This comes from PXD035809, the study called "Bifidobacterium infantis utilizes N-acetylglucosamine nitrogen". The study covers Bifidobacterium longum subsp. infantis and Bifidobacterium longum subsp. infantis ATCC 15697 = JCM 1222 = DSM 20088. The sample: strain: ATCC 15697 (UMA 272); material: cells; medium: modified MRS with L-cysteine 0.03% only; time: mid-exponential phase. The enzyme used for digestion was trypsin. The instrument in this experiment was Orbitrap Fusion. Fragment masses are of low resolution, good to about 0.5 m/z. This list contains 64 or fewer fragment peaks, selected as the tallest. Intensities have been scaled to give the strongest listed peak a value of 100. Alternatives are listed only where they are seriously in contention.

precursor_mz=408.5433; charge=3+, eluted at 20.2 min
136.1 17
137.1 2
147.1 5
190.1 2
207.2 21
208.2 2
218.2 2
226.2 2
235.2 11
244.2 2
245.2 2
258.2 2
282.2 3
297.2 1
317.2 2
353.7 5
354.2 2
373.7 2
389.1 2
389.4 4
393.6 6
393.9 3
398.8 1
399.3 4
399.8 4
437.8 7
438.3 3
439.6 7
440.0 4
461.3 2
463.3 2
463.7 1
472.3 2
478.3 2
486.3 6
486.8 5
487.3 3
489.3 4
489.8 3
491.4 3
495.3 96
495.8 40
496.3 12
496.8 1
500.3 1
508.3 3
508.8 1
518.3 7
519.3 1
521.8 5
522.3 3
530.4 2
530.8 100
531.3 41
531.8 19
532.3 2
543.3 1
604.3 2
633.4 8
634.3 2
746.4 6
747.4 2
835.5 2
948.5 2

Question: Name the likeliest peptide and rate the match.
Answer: {"YADKIDELEK": "99%"}

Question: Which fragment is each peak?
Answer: y1 = 147.1 | y3 = 389.4 | y4 = 518.3 | y5 = 633.4 | y6 = 746.4 | y7²⁺ = 437.8 | y8²⁺ = 495.3 | y9²⁺ = 530.8 | b2 = 235.2 | b6²⁺ = 353.7 | b7 = 835.5 | b8 = 948.5 | y9-H2O²⁺ = 521.8 | a2 = 207.2 | imm Y = 136.1 | y4 13C = 519.3 | y5 13C = 634.3 | y6 13C = 747.4

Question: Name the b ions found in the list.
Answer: b2, b6, b7 and b8.

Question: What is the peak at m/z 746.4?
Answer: The annotation at m/z 746.4 is y6, which stands for the last 6 residues (IDELEK), charge 1+.

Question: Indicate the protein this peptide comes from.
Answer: Fructose-6-phosphate phosphoketolase (Blon_1722, B7GSW8, Bifidobacterium longum), residues 770 to 779.

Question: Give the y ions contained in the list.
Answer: y1, y3, y4, y5, y6, y7, y8 and y9.